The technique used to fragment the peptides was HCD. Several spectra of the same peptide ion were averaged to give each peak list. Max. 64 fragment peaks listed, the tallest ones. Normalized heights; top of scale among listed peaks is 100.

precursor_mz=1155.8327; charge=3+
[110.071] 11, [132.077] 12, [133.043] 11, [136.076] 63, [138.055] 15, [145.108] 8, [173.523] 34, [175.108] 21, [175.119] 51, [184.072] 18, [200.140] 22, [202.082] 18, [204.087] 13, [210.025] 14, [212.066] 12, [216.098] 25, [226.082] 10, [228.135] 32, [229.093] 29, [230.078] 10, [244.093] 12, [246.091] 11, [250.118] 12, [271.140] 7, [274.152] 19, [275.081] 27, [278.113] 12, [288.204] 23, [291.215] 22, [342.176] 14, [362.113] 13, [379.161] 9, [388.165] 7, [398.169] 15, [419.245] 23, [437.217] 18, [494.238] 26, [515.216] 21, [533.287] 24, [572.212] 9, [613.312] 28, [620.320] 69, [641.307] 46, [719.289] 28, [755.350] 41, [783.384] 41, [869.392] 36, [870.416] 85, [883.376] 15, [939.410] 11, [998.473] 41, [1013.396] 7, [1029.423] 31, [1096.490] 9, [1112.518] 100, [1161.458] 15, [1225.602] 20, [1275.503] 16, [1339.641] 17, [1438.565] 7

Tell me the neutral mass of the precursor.
Using (m/z − 1.00728) × 3, the mass is 3464.476 Da.

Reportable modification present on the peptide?
Yes, report an iTRAQ 4-plex tag on the N-terminus, carbamidomethylation on C7 and carbamidomethylation on C15.

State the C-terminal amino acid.
Arginine, written R.

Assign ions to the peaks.
175.119 [y1], 288.204 [y2], 419.245 [y3], 533.287 [y4], 620.320 [y5], 783.384 [y6], 870.416 [y7], 998.473 [y8], 1112.518 [y9], 1225.602 [y10], 1339.641 [y11], 1096.490 [y18++], 274.152 [b1], 437.217 [b2], 494.238 [b3], 641.307 [b4], 755.350 [b5], 869.392 [b6], 1029.423 [b7], 613.312 [a4], 184.072 [SN-H2O internal], 200.140 [NI-CO internal], 202.082 [SN internal], 216.098 [TN internal], 228.135 [NI internal], 229.093 [NN internal], 246.091 [MN internal], 250.118 [NY-CO internal], 275.081 [NC[Carbamidomethyl] internal], 278.113 [NY internal], 342.176 [NIN internal], 362.113 [NC[Carbamidomethyl]S internal], 379.161 [NYT internal], 388.165 [INC[Carbamidomethyl] internal], 133.043 [C(cam) immonium], 136.076 [Y immonium], 145.108 [whole tag]

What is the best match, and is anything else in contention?
[iTRAQ4plex]-EYGFNNC[Carbamidomethyl]MNYTNINC[Carbamidomethyl]SNINQSYSNMIR
How sure: 99%
Close rivals: nothing close

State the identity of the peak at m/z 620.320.
Assignment for m/z 620.320: y5, i.e. the last 5 residues (SNMIR), charge 1+.